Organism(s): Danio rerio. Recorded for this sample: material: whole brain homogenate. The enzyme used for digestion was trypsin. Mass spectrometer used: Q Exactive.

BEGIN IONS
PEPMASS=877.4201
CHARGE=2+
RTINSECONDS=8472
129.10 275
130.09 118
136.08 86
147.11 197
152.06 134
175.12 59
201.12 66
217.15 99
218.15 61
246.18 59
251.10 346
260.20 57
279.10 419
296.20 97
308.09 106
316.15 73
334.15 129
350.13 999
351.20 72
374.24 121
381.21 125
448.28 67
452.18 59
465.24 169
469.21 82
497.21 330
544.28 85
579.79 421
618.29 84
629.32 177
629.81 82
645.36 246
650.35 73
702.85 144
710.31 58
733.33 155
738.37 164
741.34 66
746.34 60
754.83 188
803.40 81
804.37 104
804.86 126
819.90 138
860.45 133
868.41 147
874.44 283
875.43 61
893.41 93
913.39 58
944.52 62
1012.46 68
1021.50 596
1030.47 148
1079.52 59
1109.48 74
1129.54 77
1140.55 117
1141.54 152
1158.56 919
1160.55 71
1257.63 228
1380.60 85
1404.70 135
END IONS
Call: DYAFVHFNDRDGAVK [99%]
Mods: none; Molecular formula: C79H112N22O24; Theoretical neutral mass: 1752.8220 Da; Error: +2.1 ppm; Matched intensity: 73%; Backbone bonds with an ion: 11 of 14; From protein: Heterogeneous nuclear ribonucleoprotein Q (syncrip, Q6NUZ3); Position in protein: 372-386; Organism: Danio rerio; Measured neutral mass: 1752.826 Da; Order not shown by the fragments: N8-D9, R10-D11, G12-A13
Fragment matches: 129.10 y1-H2O, 130.09 y1-NH3, 136.08 imm. Y, 147.11 y1, 246.18 y2, 251.10 a2, 279.10 b2, 350.13 b3, 374.24 y4, 469.21 a4, 497.21 b4, 579.79 y10++, 629.32 y11++, 645.36 y6, 702.85 y12++, 710.31 b12-H2O++, 733.33 b6, 738.37 y13++, 754.83 b13++, 804.37 b14++, 804.86 b14++ 13C, 819.90 y14++, 868.41 p-H2O++, 874.44 y8, 1021.50 y9, 1140.55 y10-H2O, 1141.54 y10-NH3, 1158.56 y10, 1257.63 y11, 1380.60 b11, 1404.70 y12